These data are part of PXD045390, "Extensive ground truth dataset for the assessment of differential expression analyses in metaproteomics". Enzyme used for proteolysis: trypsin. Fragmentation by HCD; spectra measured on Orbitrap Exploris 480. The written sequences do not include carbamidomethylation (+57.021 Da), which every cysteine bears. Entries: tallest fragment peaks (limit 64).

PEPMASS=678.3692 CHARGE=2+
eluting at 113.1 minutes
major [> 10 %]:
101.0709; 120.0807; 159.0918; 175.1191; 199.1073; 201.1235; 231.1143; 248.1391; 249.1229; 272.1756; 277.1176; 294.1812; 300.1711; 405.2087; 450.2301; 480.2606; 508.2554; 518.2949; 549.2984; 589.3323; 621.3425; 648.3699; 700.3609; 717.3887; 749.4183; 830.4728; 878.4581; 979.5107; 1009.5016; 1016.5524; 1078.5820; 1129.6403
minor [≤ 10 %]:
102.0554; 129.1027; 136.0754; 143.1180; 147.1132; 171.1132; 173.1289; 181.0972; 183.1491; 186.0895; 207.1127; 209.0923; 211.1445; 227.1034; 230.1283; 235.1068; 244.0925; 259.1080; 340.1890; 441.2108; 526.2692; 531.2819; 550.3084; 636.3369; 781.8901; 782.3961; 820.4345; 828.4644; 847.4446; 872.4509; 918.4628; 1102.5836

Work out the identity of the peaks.
y1 +R (175.1191) | y3 +TE (405.2087) | y4 +I (518.2949) | y5 +A (589.3323) | y6 +Q (717.3887) | y7 +I (830.4728) | y8 +W (1016.5524) | y9 +L (1129.6403) | b2 +EP (227.1034) | b3 +L (340.1890) | b4 +W (526.2692) | y6-NH3 (700.3609) | b2-H2O (209.0923) | b4-H2O (508.2554) | b5-H2O (621.3425) | b7-H2O (820.4345) | a1 (102.0554) | a2 (199.1073) | int. PL-CO (183.1491) | int. PL (211.1445) | int. LW-CO (272.1756) | int. LW (300.1711) | Q immonium (101.0709) | W immonium (159.0918)

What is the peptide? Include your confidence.
EPLWIQAITER
Assignment confidence: high
Apparently also in the isolation window: EFVTELNEVFK (2+, m/z 677.84): y1 (147.1132) | b2 (277.1176) | y2 (294.1812) | y5 (636.3369) | y6 (749.4183) | y8 (979.5107) | y9 (1078.5820)